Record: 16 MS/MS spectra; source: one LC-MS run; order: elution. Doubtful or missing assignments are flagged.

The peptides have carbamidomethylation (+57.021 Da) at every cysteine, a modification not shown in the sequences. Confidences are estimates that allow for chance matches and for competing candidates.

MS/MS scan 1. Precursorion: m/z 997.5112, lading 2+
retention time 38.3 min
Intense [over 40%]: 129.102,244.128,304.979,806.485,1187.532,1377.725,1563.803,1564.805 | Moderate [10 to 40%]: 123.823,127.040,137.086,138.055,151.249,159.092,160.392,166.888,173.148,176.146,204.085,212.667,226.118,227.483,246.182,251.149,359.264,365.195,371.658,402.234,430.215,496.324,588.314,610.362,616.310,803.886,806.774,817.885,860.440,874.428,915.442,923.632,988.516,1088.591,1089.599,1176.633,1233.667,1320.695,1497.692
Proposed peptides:
1. KDSVWGSGGGQQPVNHLVK as its M+1 isotope (0.99)
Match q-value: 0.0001
From protein: Programmed cell death protein 4 (Pdcd4, Q61823)
Residues the ladder does not order: K1-D2, S3-V4, G9-Q12, P13-V14, V18-K19
Peaks accounted for: {"y(2)": 246.182, "y(3)": 359.264, "y(4)": 496.324, "y(5)": 610.362, "y(7)": 806.485, "y(11)": 1176.633, "y(12)": 1233.667, "y(13)": 1320.695, "y(14)": 1377.725, "y(15)": 1563.803, "b(2)": 244.128, "b(5)": 616.310, "b(12)": 1187.532, "b(15)": 1497.692, "b(16) 2+": 817.885, "b(17) 2+": 874.428, "y(1)-H2O": 129.102, "b(2)-H2O": 226.118, "b(18)-NH3 2+": 915.442, "a(5)": 588.314, "precursor-NH3 2+": 988.516, "internal-HL": 251.149, "internal-NHL": 365.195, "immonium W": 159.092, "y(15) 13C": 1564.805}

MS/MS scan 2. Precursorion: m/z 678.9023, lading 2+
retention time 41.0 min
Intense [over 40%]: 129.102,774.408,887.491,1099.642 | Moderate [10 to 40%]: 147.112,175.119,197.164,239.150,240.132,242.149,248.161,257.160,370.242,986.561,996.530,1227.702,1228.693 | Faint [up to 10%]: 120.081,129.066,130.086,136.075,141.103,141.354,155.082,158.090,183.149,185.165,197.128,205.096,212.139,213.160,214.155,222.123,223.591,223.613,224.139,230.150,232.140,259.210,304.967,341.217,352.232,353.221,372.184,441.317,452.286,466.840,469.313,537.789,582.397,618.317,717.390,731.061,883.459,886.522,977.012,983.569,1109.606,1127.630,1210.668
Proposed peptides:
1. KQLVIGVNEVTR as its M+1 isotope (0.99)
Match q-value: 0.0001
From protein: Ribonuclease P protein subunit p38 (Rpp38, Q80UU2)
Residues the ladder does not order: N8-T11
Peaks accounted for: {"y(1)": 175.119, "y(5)": 618.317, "y(6)": 717.390, "y(7)": 774.408, "y(8)": 887.491, "y(9)": 986.561, "y(10)": 1099.642, "y(11)": 1227.702, "b(2)": 257.160, "b(3)": 370.242, "b(4)": 469.313, "b(5)": 582.397, "y(1)-NH3": 158.090, "y(11)-NH3": 1210.668, "b(2)-H2O": 239.150, "b(2)-NH3": 240.132, "b(3)-H2O": 352.232, "b(3)-NH3": 353.221, "b(4)-NH3": 452.286, "a(4)": 441.317, "internal-LV-CO": 185.165, "internal-LV": 213.160, "internal-QL-CO": 214.155, "internal-QL": 242.149, "internal-QLV": 341.217}

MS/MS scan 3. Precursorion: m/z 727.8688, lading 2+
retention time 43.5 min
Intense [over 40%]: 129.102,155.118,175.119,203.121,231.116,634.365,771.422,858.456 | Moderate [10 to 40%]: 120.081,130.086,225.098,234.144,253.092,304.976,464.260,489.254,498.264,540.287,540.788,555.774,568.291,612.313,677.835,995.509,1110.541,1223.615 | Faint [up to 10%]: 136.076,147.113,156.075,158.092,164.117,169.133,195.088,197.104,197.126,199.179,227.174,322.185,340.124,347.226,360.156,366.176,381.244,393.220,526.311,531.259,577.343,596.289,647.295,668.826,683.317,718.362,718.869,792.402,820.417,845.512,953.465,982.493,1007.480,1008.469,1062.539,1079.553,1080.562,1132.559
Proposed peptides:
1. VMLDHSHGLAAFR as its M+1 isotope (0.99)
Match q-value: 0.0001
From protein: Gamma-glutamylaminecyclotransferase (Ggact, Q923B0)
Residues the ladder does not order: none
Peaks accounted for: {"y(1)": 175.119, "y(2)": 322.185, "y(3)": 393.220, "y(4)": 464.260, "y(5)": 577.343, "y(6)": 634.365, "y(7)": 771.422, "y(8)": 858.456, "y(9)": 995.509, "y(9) 2+": 498.264, "y(10)": 1110.541, "y(10) 2+": 555.774, "y(11)": 1223.615, "y(11) 2+": 612.313, "y(12) 2+": 677.835, "b(2)": 231.116, "b(5)": 596.289, "b(6)": 683.317, "b(10) 2+": 531.259, "b(11)": 1132.559, "y(1)-NH3": 158.092, "y(9)-H2O 2+": 489.254, "y(12)-H2O 2+": 668.826, "a(2)": 203.121, "a(5)": 568.291, "precursor-H2O 2+": 718.362, "internal-HG": 195.088, "internal-HS-CO": 197.104, "internal-HS": 225.098, "internal-DH": 253.092, "internal-DHS": 340.124, "internal-MLD": 360.156, "internal-LDH": 366.176, "immonium F": 120.081, "precursor-H2O 2+ 13C": 718.869}

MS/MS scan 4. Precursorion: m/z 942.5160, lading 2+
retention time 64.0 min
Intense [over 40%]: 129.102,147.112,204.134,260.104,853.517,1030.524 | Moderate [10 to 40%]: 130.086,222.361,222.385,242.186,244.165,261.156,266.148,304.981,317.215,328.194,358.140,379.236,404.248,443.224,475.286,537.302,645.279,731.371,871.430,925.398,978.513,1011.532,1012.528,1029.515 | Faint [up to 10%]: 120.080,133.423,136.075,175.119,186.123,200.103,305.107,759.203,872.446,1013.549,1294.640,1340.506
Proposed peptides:
1. KGAADSDLLASPPAIASLGK as its M+2 isotope (0.99)
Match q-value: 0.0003
From protein: Ankyrin repeat and LEM domain-containing protein 2 (Ankle2, Q6P1H6)
Residues the ladder does not order: K1-G2, S6-D7, L8-S11, P12-A14
Peaks accounted for: {"y(1)": 147.112, "y(2)": 204.134, "y(3)": 317.215, "y(4)": 404.248, "y(5)": 475.286, "y(9)": 853.517, "b(2)": 186.123, "b(4)": 328.194, "b(5)": 443.224, "b(7)": 645.279, "b(11)": 1029.515, "b(14)": 1294.640, "y(1)-H2O": 129.102, "y(1)-NH3": 130.086, "b(16)-NH3 2+": 731.371, "internal-GAA": 200.103, "internal-PPA": 266.148, "internal-PPAIAS": 537.302, "b(11) 13C": 1030.524}

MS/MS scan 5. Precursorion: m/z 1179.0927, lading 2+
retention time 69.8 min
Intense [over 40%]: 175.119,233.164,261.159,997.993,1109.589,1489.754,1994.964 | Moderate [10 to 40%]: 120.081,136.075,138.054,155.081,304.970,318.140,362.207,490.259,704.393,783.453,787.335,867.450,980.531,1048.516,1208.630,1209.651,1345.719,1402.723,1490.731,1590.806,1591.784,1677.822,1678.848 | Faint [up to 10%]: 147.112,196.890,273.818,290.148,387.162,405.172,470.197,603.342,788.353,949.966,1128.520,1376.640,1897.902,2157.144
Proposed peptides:
1. FLTPGYSTSGHVELYTISVER as its M+1 isotope (0.99)
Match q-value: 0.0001
From protein: Protein strawberry notch homolog 1 (Sbno1, Q689Z5)
Residues the ladder does not order: F1-L2, G5-Y6, T8-S9, S18-E20
Peaks accounted for: {"y(1)": 175.119, "y(4)": 490.259, "y(5)": 603.342, "y(6)": 704.393, "y(7)": 867.450, "y(8)": 980.531, "y(9)": 1109.589, "y(10)": 1208.630, "y(11)": 1345.719, "y(12)": 1402.723, "y(14)": 1590.806, "y(15)": 1677.822, "y(17)": 1897.902, "y(18)": 1994.964, "y(18) 2+": 997.993, "y(19) 2+": 1048.516, "b(2)": 261.159, "b(3)": 362.207, "b(13)": 1376.640, "b(14)": 1489.754, "a(2)": 233.164, "internal-PG": 155.081, "internal-PGYS": 405.172, "immonium F": 120.081, "immonium Y": 136.075}

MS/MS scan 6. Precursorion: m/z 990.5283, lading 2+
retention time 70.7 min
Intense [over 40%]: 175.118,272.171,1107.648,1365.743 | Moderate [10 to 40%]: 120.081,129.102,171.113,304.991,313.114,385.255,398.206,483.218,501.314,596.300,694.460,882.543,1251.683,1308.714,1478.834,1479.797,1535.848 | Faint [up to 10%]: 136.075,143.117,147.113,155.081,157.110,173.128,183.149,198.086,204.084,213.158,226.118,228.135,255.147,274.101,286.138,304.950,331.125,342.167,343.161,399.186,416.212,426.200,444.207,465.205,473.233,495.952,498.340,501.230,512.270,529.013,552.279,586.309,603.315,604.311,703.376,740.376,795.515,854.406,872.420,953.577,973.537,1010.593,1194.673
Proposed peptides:
1. DGTGLGLGGGSPGASTPVLLPR as its M+1 isotope (0.99)
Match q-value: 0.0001
From protein: FHF complex subunit HOOK-interacting protein 1B (Fhip1b, Q3U2I3)
Residues the ladder does not order: D1-T3, P17-V18
Peaks accounted for: {"y(1)": 175.118, "y(2)": 272.171, "y(3)": 385.255, "y(4)": 498.340, "y(6)": 694.460, "y(7)": 795.515, "y(8)": 882.543, "y(9)": 953.577, "y(10)": 1010.593, "y(11)": 1107.648, "y(12)": 1194.673, "y(13)": 1251.683, "y(14)": 1308.714, "y(15)": 1365.743, "y(16)": 1478.834, "y(17)": 1535.848, "b(3)": 274.101, "b(4)": 331.125, "b(5)": 444.207, "b(6)": 501.230, "b(11)": 872.420, "y(2)-NH3": 255.147, "b(4)-H2O": 313.114, "b(5)-H2O": 426.200, "b(6)-H2O": 483.218, "b(7)-H2O": 596.300, "b(11)-H2O": 854.406, "a(5)": 416.212, "a(6)": 473.233, "internal-GL-CO": 143.117, "internal-PG": 155.081, "internal-GL": 171.113, "internal-VL": 213.158, "internal-PGA": 226.118, "internal-GLG": 228.135, "internal-STP": 286.138}

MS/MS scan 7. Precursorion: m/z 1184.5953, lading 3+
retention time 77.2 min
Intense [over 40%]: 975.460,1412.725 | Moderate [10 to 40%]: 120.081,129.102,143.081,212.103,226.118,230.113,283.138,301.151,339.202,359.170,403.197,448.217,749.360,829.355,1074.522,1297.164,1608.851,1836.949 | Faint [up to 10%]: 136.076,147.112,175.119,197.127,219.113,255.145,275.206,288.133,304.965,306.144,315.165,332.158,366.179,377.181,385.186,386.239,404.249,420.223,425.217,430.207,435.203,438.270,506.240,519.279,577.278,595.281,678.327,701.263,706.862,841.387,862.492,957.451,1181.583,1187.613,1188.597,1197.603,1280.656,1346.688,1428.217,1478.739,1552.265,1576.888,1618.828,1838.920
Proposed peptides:
1. AASAFFTYVSLNQEGKPMPVPQLVPETEDEKK as its M+1 isotope (0.99)
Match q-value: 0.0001
From protein: Cytosolic acyl coenzyme A thioester hydrolase (Acot7, Q91V12)
Residues the ladder does not order: S10-K16, P17-M18, P19-V20, P21-Q22, P25-E26, T27-E28
Peaks accounted for: {"y(1)": 147.112, "y(2)": 275.206, "y(3)": 404.249, "y(4)": 519.279, "y(6)": 749.360, "y(8)": 975.460, "y(9)": 1074.522, "y(10)": 1187.613, "y(12)": 1412.725, "y(12) 2+": 706.862, "y(14)": 1608.851, "y(16)": 1836.949, "y(23) 2+": 1297.164, "y(24) 2+": 1346.688, "y(25) 2+": 1428.217, "y(26) 2+": 1478.739, "y(27) 2+": 1552.265, "b(2)": 143.081, "b(3)": 230.113, "b(4)": 301.151, "b(5)": 448.217, "b(6)": 595.281, "y(1)-H2O": 129.102, "y(3)-H2O": 386.239, "y(6)-H2O 2+": 366.179, "y(8)-H2O": 957.451, "y(21)-NH3 2+": 1188.597, "b(3)-H2O": 212.103, "b(4)-H2O": 283.138, "b(5)-H2O": 430.207, "b(6)-H2O": 577.278, "b(7)-H2O": 678.327, "b(8)-H2O": 841.387, "a(5)": 420.223, "internal-PV": 197.127, "internal-AF": 219.113, "internal-PQ": 226.118, "internal-SAF-H2O": 288.133, "internal-SAF": 306.144, "internal-SLN": 315.165, "internal-PQL": 339.202, "internal-ASAF": 377.181, "internal-PMPV": 425.217, "internal-VPQL": 438.270, "internal-PETEDE": 701.263, "immonium F": 120.081, "immonium Y": 136.076}

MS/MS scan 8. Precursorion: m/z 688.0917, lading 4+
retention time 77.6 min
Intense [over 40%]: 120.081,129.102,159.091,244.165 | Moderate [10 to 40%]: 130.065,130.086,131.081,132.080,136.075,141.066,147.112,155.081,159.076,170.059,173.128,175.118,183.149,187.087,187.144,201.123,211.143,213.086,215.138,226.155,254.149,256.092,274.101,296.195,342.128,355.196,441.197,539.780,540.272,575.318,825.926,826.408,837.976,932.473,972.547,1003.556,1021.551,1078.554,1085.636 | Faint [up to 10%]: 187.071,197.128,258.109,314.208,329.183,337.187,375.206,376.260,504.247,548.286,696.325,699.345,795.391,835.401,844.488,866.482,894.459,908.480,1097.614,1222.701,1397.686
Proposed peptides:
1. TLGTPDEVVWPGVTSMPDYKPSFPK as its M+1 isotope (0.90)
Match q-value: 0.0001
From protein: Cyclin-dependent kinase 2 (Cdk2, P97377)
Residues the ladder does not order: T1-L2, T4-W10, P11-V13, T14-M16, P17-D18, Y19-K20, P21-F23
Peaks accounted for: {"y(1)": 147.112, "y(2)": 244.165, "y(5)": 575.318, "y(7)": 866.482, "y(9)": 1078.554, "y(9) 2+": 539.780, "y(12)": 1397.686, "y(12) 2+": 699.345, "y(15) 2+": 825.926, "y(22) 3+": 826.408, "b(2)": 215.138, "y(1)-H2O": 129.102, "y(1)-NH3": 130.086, "y(2)-H2O": 226.155, "b(2)-H2O": 197.128, "b(3)-H2O": 254.149, "b(4)-H2O": 355.196, "b(7)-H2O": 696.325, "b(8)-H2O": 795.391, "b(9)-H2O": 894.459, "a(2)": 187.144, "internal-GT-CO": 131.081, "internal-GT-H2O": 141.066, "internal-PG": 155.081, "internal-GT": 159.076, "internal-VT-CO": 173.128, "internal-VT": 201.123, "internal-PD": 213.086, "internal-PDE": 342.128, "internal-PDEV": 441.197, "internal-PDYK": 504.247, "immonium F": 120.081, "immonium Y": 136.075, "immonium W": 159.091}

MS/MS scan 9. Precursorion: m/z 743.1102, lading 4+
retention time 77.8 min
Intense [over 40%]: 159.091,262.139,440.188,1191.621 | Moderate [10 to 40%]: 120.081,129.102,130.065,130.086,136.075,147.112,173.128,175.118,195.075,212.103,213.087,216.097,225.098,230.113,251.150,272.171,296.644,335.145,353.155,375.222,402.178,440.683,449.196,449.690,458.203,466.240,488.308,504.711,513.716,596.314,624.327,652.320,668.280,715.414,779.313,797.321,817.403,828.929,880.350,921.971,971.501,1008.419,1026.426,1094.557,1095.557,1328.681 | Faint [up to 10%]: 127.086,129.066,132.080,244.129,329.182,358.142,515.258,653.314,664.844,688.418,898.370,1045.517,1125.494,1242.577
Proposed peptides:
1. SQHSPMETQVWSQLHPGDSFSLLLDK as its M+2 isotope (0.99)
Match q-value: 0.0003
From protein: Aprataxin and PNK-like factor (Aplf, Q9D842)
Residues the ladder does not order: S1-Q2, P5-M6, S12-L14, P16-F20, S21-L22
Peaks accounted for: {"y(1)": 147.112, "y(2)": 262.139, "y(3)": 375.222, "y(4)": 488.308, "y(6)": 688.418, "y(11)": 1191.621, "y(11) 2+": 596.314, "y(12)": 1328.681, "y(12) 2+": 664.844, "y(15) 2+": 828.929, "y(16) 2+": 921.971, "y(17) 2+": 971.501, "b(2)": 216.097, "b(3)": 353.155, "b(4)": 440.188, "b(6)": 668.280, "b(7)": 797.321, "b(8)": 898.370, "b(8) 2+": 449.690, "b(9)": 1026.426, "b(9) 2+": 513.716, "b(10)": 1125.494, "y(1)-H2O": 129.102, "y(1)-NH3": 130.086, "y(2)-H2O": 244.129, "b(3)-H2O": 335.145, "b(7)-H2O": 779.313, "b(8)-H2O": 880.350, "b(8)-H2O 2+": 440.683, "b(9)-H2O": 1008.419, "b(9)-H2O 2+": 504.711, "internal-TQ-H2O": 212.103, "internal-HS": 225.098, "internal-TQ": 230.113, "internal-LH": 251.150, "internal-TQV": 329.182, "internal-PME": 358.142, "internal-WSQ": 402.178, "internal-SQLH": 466.240, "internal-TQVW": 515.258, "immonium F": 120.081, "immonium W": 159.091}

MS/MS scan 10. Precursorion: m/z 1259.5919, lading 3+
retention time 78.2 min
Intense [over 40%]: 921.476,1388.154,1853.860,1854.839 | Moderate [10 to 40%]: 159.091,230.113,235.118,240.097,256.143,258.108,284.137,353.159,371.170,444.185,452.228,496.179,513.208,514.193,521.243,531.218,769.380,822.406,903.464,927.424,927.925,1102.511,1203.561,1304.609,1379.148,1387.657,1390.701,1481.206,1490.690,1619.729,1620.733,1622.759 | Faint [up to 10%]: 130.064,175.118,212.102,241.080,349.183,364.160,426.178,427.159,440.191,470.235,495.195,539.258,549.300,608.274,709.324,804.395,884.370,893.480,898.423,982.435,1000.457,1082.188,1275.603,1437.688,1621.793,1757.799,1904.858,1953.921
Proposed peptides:
1. QEWSPWSVPQ[+0.9840]TGHSTLVPHEWTTGFEGYSLSSR as its M+2 isotope (0.80)
2. QEWSPWSVPQTGHSTLVPHEWTTGFEGYSLSSR as its M+3 isotope (0.10)
Deamidation and a 13C precursor both add about 1 Da.
From protein: Cytokine receptor-like factor 3 (Crlf3, Q9Z2L7)
Peaks accounted for under the best match: {"y(1)": 175.118, "y(3)": 349.183, "y(5)": 549.300, "y(7)": 769.380, "y(8)": 898.423, "y(10)": 1102.511, "y(11)": 1203.561, "y(12)": 1304.609, "y(13)": 1490.690, "y(14)": 1619.729, "y(16)": 1853.860, "y(16) 2+": 927.424, "y(25) 2+": 1388.154, "y(26) 2+": 1437.688, "y(27) 2+": 1481.206, "y(29) 2+": 1622.759, "b(2)": 258.108, "b(3)": 444.185, "b(4)": 531.218, "b(8)": 1000.457, "y(25)-H2O 2+": 1379.148, "b(2)-H2O": 240.097, "b(2)-NH3": 241.080, "b(3)-H2O": 426.178, "b(3)-NH3": 427.159, "b(4)-H2O": 513.208, "b(4)-NH3": 514.193, "b(8)-H2O": 982.435, "b(17)-NH3": 1904.858, "a(2)": 230.113, "internal-PH": 235.118, "internal-PW-CO": 256.143, "internal-PW": 284.137, "internal-WSP-H2O": 353.159, "internal-PHE": 364.160, "internal-WSP": 371.170, "internal-PWSV": 470.235, "immonium W": 159.091, "y(16) 2+ 13C": 927.925, "y(14) 13C": 1620.733}

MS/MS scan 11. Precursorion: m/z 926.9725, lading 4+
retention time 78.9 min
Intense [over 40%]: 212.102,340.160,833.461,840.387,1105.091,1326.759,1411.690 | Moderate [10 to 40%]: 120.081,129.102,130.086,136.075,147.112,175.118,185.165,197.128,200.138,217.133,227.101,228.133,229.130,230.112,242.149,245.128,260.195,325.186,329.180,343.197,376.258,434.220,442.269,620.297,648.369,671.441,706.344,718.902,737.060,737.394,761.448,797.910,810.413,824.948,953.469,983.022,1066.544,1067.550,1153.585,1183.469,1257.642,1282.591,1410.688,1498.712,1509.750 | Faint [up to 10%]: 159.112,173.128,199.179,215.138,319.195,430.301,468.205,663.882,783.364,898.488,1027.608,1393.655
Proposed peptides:
1. LVPEGPSPDSTEGEVPFLGSLSHLSNSAHLTATSLR as its M+2 isotope (0.60)
Peaks accounted for: {"y(1)": 175.118, "y(6)": 648.369, "y(7)": 761.448, "y(12)": 1257.642, "y(15) 2+": 797.910, "y(19) 2+": 983.022, "y(21) 2+": 1105.091, "y(21) 3+": 737.060, "y(11)-NH3": 1153.585, "a(2)": 185.165, "immonium F": 120.081, "y(21) 3+ 13C": 737.394}

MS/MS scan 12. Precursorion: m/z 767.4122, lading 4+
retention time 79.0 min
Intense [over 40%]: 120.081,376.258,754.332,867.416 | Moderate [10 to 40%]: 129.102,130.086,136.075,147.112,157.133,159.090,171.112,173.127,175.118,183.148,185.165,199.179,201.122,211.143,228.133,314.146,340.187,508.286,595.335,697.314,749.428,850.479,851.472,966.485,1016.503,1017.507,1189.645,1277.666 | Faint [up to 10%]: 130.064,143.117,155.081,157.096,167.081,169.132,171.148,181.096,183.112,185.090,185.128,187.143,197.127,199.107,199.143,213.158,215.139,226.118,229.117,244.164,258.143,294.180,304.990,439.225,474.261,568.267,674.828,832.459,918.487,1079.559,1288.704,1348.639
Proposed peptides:
1. ALSHVLQTPIEVVQANSPTIVIGEEYTR as its M+2 isotope (0.98)
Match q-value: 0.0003
From protein: OTU domain-containing protein 6A (Otud6a, Q6IE21)
Residues the ladder does not order: A1-L2, S3-V5, L6-Q7, I10-E11, V13-S17, P18-T19, Y26-T27
Peaks accounted for: {"y(1)": 175.118, "y(3)": 439.225, "y(4)": 568.267, "y(5)": 697.314, "y(6)": 754.332, "y(7)": 867.416, "y(8)": 966.485, "y(9)": 1079.559, "y(11)": 1277.666, "b(2)": 185.128, "b(5)": 508.286, "b(7)": 749.428, "b(8)": 850.479, "b(9) 2+": 474.261, "b(11)": 1189.645, "b(11) 2+": 595.335, "b(12)": 1288.704, "b(8)-H2O": 832.459, "a(2)": 157.133, "a(3)": 244.164, "internal-QAN": 314.146, "internal-PIE": 340.187, "immonium Y": 136.075}

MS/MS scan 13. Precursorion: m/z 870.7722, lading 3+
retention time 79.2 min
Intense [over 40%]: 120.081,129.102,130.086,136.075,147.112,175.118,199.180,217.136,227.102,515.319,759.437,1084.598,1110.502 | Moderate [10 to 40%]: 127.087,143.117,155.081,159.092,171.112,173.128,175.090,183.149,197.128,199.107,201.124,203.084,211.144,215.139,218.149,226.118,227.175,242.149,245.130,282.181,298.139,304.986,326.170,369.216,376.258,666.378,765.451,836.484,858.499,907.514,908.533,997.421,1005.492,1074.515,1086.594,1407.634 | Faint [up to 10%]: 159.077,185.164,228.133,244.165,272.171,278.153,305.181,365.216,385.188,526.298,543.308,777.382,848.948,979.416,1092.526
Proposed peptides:
1. AMMPGEHGSVLIDSVPEVPFPLASK as its M+2 isotope (0.90)
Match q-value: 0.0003
From protein: Zinc fingers and homeoboxes protein 3 (Zhx3, Q8C0Q2)
Residues the ladder does not order: A1-M2, M3-V10, I12-V15, P16-E17, P19-F20, P21-L22, A23-S24
Peaks accounted for: {"y(1)": 147.112, "y(3)": 305.181, "y(5)": 515.319, "y(7)": 759.437, "y(8)": 858.499, "y(10)": 1084.598, "b(2)": 203.084, "b(10)": 997.421, "b(11)": 1110.502, "y(1)-H2O": 129.102, "y(1)-NH3": 130.086, "y(4)-NH3 2+": 201.124, "b(10)-H2O": 979.416, "b(14)-H2O": 1407.634, "a(2)": 175.090, "internal-PLA": 282.181, "internal-VPE": 326.170, "internal-PFPLA": 526.298, "immonium F": 120.081}

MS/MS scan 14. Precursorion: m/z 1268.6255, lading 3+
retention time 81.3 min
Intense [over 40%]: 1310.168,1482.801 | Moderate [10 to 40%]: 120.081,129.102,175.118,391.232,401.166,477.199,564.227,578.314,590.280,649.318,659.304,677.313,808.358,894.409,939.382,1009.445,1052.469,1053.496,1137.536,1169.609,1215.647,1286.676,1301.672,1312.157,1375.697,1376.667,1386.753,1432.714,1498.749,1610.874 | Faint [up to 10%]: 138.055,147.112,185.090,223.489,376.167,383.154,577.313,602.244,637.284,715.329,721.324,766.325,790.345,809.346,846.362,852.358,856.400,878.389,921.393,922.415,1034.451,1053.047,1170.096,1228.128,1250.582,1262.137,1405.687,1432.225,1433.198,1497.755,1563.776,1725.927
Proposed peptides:
1. SPSEYLMMLMPPSPEEEKDKPVAPSNVLSMAQLR as its M+2 isotope (0.90)
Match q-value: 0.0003
From protein: DNA-directed RNA polymerase III subunit RPC5 (Polr3e, Q9CZT4)
Residues the ladder does not order: S1-P2, S3-E4, P11-S13, P14-K18, P21-V22, P24-L33
Peaks accounted for: {"y(1)": 175.118, "y(11)": 1215.647, "y(12)": 1286.676, "y(14)": 1482.801, "y(15)": 1610.874, "y(16)": 1725.927, "y(21) 2+": 1169.609, "y(24) 2+": 1310.168, "y(25) 2+": 1375.697, "y(26) 2+": 1432.225, "y(27) 2+": 1497.755, "b(2)": 185.090, "b(4)": 401.166, "b(5)": 564.227, "b(6)": 677.313, "b(7)": 808.358, "b(8)": 939.382, "b(9)": 1052.469, "y(24)-NH3 2+": 1301.672, "b(4)-H2O": 383.154, "b(6)-H2O": 659.304, "b(7)-H2O": 790.345, "b(8)-H2O": 921.393, "b(9)-H2O": 1034.451, "a(6)": 649.318, "internal-LMM": 376.167, "internal-PSEY": 477.199, "internal-PSEYL": 590.280, "internal-PPSPEE": 637.284, "internal-PSEYLM": 721.324}

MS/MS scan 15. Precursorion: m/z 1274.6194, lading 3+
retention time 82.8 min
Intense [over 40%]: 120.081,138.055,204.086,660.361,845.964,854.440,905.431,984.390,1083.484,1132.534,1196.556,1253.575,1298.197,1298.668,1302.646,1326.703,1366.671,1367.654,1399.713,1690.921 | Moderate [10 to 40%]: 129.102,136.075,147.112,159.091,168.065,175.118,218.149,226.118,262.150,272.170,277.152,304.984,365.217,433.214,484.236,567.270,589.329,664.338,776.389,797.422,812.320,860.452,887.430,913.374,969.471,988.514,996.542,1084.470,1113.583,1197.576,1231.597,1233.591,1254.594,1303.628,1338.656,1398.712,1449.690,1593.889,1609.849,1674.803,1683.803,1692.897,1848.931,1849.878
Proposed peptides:
1. VEMEDAHTAVIGLPSGLETWSFFAVYDGHAGSQVAK as its M+2 isotope (0.90)
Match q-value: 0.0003
From protein: Protein phosphatase 1A (Ppm1a, P49443)
Residues the ladder does not order: V1-H7, P14-E18, T19-W20, S21-F22, G31-V34
Peaks accounted for: {"y(1)": 147.112, "y(2)": 218.149, "y(6)": 589.329, "y(7)": 660.361, "y(8)": 797.422, "y(9)": 854.440, "y(10)": 969.471, "y(11)": 1132.534, "y(12)": 1231.597, "y(13)": 1302.646, "y(14)": 1449.690, "y(16)": 1683.803, "b(7)": 812.320, "b(8)": 913.374, "b(9)": 984.390, "b(10)": 1083.484, "b(11)": 1196.556, "b(12)": 1253.575, "b(13)": 1366.671, "b(18)": 1849.878, "y(1)-H2O": 129.102, "y(25)-H2O 2+": 1303.628, "internal-PSGLE": 484.236, "immonium F": 120.081, "immonium Y": 136.075, "immonium W": 159.091}

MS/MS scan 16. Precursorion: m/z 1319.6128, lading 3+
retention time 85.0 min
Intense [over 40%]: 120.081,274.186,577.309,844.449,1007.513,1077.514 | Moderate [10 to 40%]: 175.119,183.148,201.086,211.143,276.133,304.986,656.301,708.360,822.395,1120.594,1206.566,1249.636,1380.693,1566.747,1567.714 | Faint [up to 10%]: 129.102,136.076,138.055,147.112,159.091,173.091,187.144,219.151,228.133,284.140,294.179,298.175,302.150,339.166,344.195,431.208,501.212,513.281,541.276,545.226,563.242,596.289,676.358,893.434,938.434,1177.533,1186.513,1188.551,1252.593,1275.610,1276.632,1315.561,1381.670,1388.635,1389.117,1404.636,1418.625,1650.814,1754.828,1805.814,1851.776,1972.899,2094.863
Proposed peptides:
1. EAFQSFLDELHETGQLHSMSTWMELYPAVSTDVR as its M+2 isotope (0.85)
2. EAFQSFLDELHETGQ[+0.9840]LHSMSTWMELYPAVSTDVR as its M+1 isotope (0.05)
Deamidation and a 13C precursor both add about 1 Da.
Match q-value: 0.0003
From protein: Pre-mRNA-processing factor 40 homolog B (Prpf40b, Q80W14)
Residues the ladder does not order: E1-A2, F3-S5, F6-D8, E9-H17, S18-M19, S20-T21, P27-A28, V29-D32
Peaks accounted for under the best match: {"y(1)": 175.119, "y(2)": 274.186, "y(6)": 676.358, "y(8)": 844.449, "y(9)": 1007.513, "y(10)": 1120.594, "y(11)": 1249.636, "y(12)": 1380.693, "y(13)": 1566.747, "y(15)": 1754.828, "y(17)": 1972.899, "b(2)": 201.086, "b(5)": 563.242, "b(8)": 938.434, "b(5)-H2O": 545.226, "b(21)-NH3 2+": 1186.513, "a(2)": 173.091, "internal-FQ": 276.133, "immonium F": 120.081, "immonium Y": 136.076, "immonium W": 159.091}

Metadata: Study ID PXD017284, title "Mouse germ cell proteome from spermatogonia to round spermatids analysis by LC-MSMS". Sample source (organism): Mus musculus. Conditions of this sample: material: male germ cells; fraction: fraction 4. Proteins were digested with trypsin. Spectra were recorded on Q Exactive HF using HCD fragmentation.